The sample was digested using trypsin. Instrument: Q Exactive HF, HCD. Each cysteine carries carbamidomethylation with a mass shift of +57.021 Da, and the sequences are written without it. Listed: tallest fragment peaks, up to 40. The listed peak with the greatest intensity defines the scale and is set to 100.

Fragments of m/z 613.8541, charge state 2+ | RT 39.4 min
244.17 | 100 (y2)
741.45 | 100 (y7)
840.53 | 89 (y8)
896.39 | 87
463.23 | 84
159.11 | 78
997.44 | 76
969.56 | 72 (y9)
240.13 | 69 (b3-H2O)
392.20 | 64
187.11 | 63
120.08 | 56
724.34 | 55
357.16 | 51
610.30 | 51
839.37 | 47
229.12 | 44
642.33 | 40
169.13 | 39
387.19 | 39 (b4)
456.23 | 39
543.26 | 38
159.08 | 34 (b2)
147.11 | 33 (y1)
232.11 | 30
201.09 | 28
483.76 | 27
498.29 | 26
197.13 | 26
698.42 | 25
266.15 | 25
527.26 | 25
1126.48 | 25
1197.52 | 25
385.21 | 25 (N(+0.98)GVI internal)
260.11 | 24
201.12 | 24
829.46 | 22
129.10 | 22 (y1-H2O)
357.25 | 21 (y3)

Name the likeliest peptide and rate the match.
ASVEVN(+0.98)GVIIPK (fairly confident)

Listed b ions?
b2 and b4.

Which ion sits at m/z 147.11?
Ion y1 is the peak at m/z 147.11: the last residue (K), charge 1+.

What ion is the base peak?
The ion observed at m/z 244.17 is y2. It represents the last 2 residues (PK), charge 1+.